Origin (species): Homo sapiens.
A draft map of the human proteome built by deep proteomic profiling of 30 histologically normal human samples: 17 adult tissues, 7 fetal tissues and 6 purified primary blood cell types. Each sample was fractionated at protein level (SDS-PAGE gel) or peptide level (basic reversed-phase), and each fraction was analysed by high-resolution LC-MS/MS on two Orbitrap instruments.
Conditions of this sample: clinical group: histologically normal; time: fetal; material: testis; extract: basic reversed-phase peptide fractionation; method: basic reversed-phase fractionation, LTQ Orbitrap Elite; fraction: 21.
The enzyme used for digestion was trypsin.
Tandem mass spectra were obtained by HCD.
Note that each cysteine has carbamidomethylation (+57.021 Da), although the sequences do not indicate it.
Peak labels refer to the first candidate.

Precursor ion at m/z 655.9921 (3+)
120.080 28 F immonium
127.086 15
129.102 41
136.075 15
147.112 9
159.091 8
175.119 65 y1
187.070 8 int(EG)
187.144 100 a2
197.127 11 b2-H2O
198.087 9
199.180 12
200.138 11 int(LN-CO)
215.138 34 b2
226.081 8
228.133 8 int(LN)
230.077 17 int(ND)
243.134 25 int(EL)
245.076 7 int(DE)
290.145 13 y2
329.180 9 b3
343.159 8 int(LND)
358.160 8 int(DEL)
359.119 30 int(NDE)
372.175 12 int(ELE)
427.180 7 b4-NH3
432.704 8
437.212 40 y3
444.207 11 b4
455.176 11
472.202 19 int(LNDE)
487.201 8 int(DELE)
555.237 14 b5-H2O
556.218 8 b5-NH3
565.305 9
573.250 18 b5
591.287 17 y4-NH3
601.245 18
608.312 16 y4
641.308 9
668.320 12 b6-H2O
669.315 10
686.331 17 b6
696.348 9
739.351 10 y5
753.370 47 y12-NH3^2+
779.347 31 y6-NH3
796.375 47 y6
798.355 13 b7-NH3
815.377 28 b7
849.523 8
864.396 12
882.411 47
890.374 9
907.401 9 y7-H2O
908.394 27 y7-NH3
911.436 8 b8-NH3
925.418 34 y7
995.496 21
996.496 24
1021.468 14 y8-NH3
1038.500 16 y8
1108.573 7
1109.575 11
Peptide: TLNDELEIIEGMK(+43.01)FDR, probability 0.99
PTMs: carbamylation on K13
Molecular formula: C84H136N22O30S
Precursor mass error: +1.6 ppm
Protein: 60 kDa heat shock protein, mitochondrial (HSPD1, P10809)
Position in protein: 206-221
Protein's organism: Homo sapiens
Neutral mass: 1964.954 Da
Order not shown by the fragments: T1-L2